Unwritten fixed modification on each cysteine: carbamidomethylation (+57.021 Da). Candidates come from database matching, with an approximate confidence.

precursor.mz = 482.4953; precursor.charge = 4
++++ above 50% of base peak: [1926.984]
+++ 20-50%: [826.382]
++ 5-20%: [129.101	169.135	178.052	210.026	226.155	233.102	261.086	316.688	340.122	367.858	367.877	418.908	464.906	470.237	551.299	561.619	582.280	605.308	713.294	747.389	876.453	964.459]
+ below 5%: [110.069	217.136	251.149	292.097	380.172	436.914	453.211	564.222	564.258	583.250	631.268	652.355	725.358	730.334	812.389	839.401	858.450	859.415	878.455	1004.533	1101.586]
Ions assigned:
m/z 110.069: imm(H)
m/z 129.101: y1-H2O
m/z 217.136: a2
m/z 316.688: y6^2
m/z 453.211: b8-H2O^2
m/z 551.299: y10^2
m/z 561.619: y15^3
m/z 582.280: b10-NH3^2
m/z 605.308: y16^3
m/z 747.389: y7
m/z 826.382: b7
m/z 859.415: y8-NH3
m/z 876.453: y8
m/z 1004.533: y9
m/z 1101.586: y10
Best candidate: LMELHSDPKEDSGKNVK - 0.90
Calculated monoisotopic mass: 1925.9517 Da
Matched intensity: 31%
Cleavages seen: 7 of 16
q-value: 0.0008
Observed mass: 1925.952 Da

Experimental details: Cleaved with trypsin.